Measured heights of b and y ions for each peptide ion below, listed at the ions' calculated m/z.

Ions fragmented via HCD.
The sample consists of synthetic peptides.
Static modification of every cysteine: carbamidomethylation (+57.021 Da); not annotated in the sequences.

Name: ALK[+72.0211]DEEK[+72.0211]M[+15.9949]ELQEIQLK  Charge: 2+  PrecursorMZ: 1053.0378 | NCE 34
385.2445: 1.00 <b3> | 501.3395: 0.77 <y4> | 388.2554: 0.74 <y3> | 630.3821: 0.66 <y5>
260.1969: 0.63 <y2> | 758.4407: 0.61 <y6> | 871.5247: 0.49 <y7> | 1147.6028: 0.47 <y9>
147.1128: 0.46 <y1> | 1000.5673: 0.46 <y8> | 185.1284: 0.28 <b2> | 500.2715: 0.26 <b4>
758.3567: 0.18 <b6> | 1347.7189: 0.17 <y10> | 1720.8309: 0.17 <y13> | 1476.7615: 0.16 <y11>
958.4728: 0.16 <b7> | 1605.8040: 0.13 <y12> | 1234.5508: 0.12 <b9> | 1105.5082: 0.10 <b8>
629.3141: 0.07 <b5>

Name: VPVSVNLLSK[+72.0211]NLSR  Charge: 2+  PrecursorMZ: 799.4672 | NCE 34
1302.7375: 1.00 <y11> | 1116.6372: 0.91 <y9> | 197.1284: 0.69 <b2> | 889.5101: 0.63 <y7>
776.4261: 0.53 <y6> | 1215.7056: 0.37 <y10> | 1401.8060: 0.34 <y12> | 1002.5942: 0.29 <y8>
175.1190: 0.27 <y1> | 383.2289: 0.25 <b4> | 749.9330: 0.18 <y13^2+> | 689.3940: 0.11 <y5>
296.1969: 0.10 <b3> | 489.2780: 0.10 <y4> | 1498.8588: 0.08 <y13> | 596.3402: 0.06 <b6>
262.1510: 0.05 <y2> | 709.4243: 0.05 <b7> | 375.2350: 0.03 <y3>

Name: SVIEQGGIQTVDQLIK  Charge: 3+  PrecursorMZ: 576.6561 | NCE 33
816.4825: 1.00 <y7> | 616.3665: 0.78 <y5> | 187.1077: 0.71 <b2> | 715.4349: 0.47 <y6>
147.1128: 0.37 <y1> | 944.5411: 0.34 <y8> | 671.3359: 0.27 <b7> | 501.3395: 0.24 <y4>
260.1969: 0.24 <y2> | 557.2930: 0.19 <b5> | 300.1918: 0.18 <b3> | 1171.6681: 0.17 <y11>
373.2809: 0.15 <y3> | 429.2344: 0.10 <b4> | 187.1441: 0.10 <y3^2+> | 1114.6466: 0.06 <y10>
614.3144: 0.06 <b6> | 912.4785: 0.05 <b9> | 1057.6252: 0.03 <y9>

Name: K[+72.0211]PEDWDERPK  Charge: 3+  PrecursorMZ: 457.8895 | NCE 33
529.3093: 1.00 <y4> | 644.3362: 0.77 <y5> | 945.4424: 0.76 <y7> | 586.2725: 0.70 <y9^2+>
542.2457: 0.49 <b4> | 1074.4851: 0.46 <y8> | 830.4155: 0.42 <y6> | 265.1583: 0.30 <y4^2+>
147.1128: 0.28 <y1> | 244.1656: 0.27 <y2> | 298.1761: 0.26 <b2> | 400.2667: 0.25 <y3>
427.2187: 0.20 <b3> | 843.3519: 0.11 <b6> | 537.7462: 0.10 <y8^2+> | 322.6718: 0.07 <y5^2+>
728.3250: 0.06 <b5> | 564.7515: 0.06 <b8^2+> | 415.7114: 0.06 <y6^2+> | 473.2249: 0.05 <y7^2+>

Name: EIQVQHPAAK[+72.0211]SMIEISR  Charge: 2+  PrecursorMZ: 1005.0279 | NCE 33
1274.6772: 1.00 <y11> | 371.1925: 0.27 <b3> | 1411.7362: 0.21 <y12> | 1539.7948: 0.10 <y13>
470.2609: 0.09 <b4> | 1177.6245: 0.09 <y10> | 735.3784: 0.08 <b6> | 1106.5874: 0.08 <y9>
835.4342: 0.08 <y7> | 706.3718: 0.06 <y12^2+> | 375.2350: 0.05 <y3> | 1035.5503: 0.05 <y8>
243.1339: 0.05 <b2> | 598.3195: 0.05 <b5> | 175.1190: 0.05 <y1> | 637.8423: 0.04 <y11^2+>
504.2776: 0.04 <y4> | 617.3617: 0.03 <y5> | 1638.8632: 0.03 <y14> | 262.1510: 0.03 <y2>
883.9645: 0.02 <y15^2+> | 748.4022: 0.02 <y6> | 1174.6215: 0.01 <b10> | 819.9352: 0.01 <y14^2+>
940.5065: 0.01 <y16^2+> | 903.4683: 0.01 <b8> | 1505.7781: 0.01 <b13> | 1261.6536: 0.01 <b11>
974.5054: 0.01 <b9> | 631.3304: 0.01 <b11^2+>

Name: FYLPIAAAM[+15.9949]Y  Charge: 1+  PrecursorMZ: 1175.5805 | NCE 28
752.3647: 1.00 <y7> | 542.2279: 0.21 <y5> | 705.3970: 0.21 <b6> | 776.4341: 0.19 <b7>
847.4713: 0.19 <b8> | 521.2758: 0.16 <b4> | 865.4488: 0.16 <y8> | 311.1390: 0.15 <b2>
329.1166: 0.14 <y2> | 400.1537: 0.10 <y3> | 634.3599: 0.09 <b5> | 471.1908: 0.08 <y4>
994.5067: 0.07 <b9>

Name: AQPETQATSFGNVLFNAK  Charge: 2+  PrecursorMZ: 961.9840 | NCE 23
862.4361: 1.00 <y16^2+> | 1197.6262: 0.07 <y11> | 200.1030: 0.06 <b2> | 1096.5786: 0.06 <y10>
1268.6633: 0.05 <y12> | 479.2613: 0.04 <y4> | 592.3453: 0.04 <y5> | 726.3417: 0.04 <b7>
1009.5466: 0.04 <y9> | 332.1928: 0.03 <y3> | 527.2460: 0.03 <b5> | 655.3046: 0.03 <b6>
827.3893: 0.03 <b8> | 1396.7219: 0.03 <y13> | 1723.8650: 0.03 <y16> | 218.1499: 0.02 <y2>
426.1983: 0.02 <b4> | 914.4214: 0.02 <b9> | 1331.6227: 0.02 <b13> | 1497.7697: 0.02 <y14>
1061.4899: 0.01 <b10> | 1444.7067: 0.01 <b14>